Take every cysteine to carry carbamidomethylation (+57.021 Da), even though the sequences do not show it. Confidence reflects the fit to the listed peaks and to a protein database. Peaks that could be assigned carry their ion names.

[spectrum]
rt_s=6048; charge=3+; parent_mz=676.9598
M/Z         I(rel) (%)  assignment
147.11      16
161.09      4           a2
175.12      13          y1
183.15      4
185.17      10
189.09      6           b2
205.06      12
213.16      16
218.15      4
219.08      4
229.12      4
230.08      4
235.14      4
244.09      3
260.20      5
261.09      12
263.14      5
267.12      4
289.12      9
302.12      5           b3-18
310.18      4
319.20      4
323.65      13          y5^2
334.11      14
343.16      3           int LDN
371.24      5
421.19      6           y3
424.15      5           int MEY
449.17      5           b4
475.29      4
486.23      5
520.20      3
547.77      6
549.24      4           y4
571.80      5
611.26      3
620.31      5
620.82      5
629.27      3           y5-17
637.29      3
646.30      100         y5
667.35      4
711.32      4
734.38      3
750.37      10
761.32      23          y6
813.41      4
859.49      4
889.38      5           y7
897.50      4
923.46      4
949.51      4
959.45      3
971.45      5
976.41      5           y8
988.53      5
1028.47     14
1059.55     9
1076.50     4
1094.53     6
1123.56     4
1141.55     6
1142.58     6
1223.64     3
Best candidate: TSMEYVLDNSQDPQMDR [99%]
Calculated mass: 2027.8565 Da
Precursor mass error: +0.5 ppm
Share of listed intensity explained: 41%
Cleavages seen: 9 of 16
Source protein: Serine/threonine protein phosphatase (B9G79_06100, A0A1Z3N6S9)
Protein's organism: Bdellovibrio bacteriovorus
Measured neutral mass: 2027.858 Da
Order not shown by the fragments: T1-S2, M3-E4, Y5-N9, M15-D16

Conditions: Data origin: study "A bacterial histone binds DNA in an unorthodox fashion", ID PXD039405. Recorded for this sample: organism: Bdellovibrio bacteriovorus; material: cells; extract: whole cell extract; method: Q Exactive, HCD, 120 min gradient. Cleaved with trypsin. Note that fragmentation was by HCD.